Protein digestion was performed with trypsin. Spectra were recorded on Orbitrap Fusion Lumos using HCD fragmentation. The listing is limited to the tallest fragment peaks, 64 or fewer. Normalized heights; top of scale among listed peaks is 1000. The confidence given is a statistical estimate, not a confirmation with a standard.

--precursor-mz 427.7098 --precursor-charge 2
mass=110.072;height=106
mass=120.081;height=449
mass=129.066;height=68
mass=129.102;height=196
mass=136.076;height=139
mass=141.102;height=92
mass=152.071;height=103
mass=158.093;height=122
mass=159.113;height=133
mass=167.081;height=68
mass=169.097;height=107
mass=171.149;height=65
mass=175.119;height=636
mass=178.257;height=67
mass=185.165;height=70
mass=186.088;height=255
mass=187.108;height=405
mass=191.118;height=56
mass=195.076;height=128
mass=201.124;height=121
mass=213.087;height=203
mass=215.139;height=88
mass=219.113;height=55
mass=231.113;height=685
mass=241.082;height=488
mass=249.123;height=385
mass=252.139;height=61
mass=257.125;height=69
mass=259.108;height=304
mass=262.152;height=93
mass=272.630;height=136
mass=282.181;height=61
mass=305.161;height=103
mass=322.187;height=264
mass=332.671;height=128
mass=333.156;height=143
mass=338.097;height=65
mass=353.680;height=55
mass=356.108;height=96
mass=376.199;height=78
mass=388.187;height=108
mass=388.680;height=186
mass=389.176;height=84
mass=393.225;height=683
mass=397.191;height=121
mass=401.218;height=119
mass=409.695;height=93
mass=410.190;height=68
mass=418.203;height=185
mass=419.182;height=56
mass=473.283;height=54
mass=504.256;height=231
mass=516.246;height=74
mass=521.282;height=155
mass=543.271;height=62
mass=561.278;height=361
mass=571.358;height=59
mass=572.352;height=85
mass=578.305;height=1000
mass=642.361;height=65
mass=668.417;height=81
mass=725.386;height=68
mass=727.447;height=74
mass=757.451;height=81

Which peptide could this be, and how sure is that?
EFGQAFR
Probability: 99%
Runners-up: n/a

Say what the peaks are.
y5 578.305 | y3 393.225 | y1 175.119 | immonium F 120.081 | a2 249.123 | y5-NH3 561.278 | b2-H2O 259.108 | y2 322.187 | int GQ 186.088 | y4-NH3 504.256 | y4 521.282 | int FGQ 333.156 | y1-NH3 158.093 | y2-NH3 305.161 | y3-NH3 376.199 | int GQA 257.125 | int AF-CO 191.118 | int AF 219.113

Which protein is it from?
UDP-N-acetylmuramate--L-alanine ligase (murC, Q2RK78), residues 371 to 377; it is shared, with other genes numbering 2.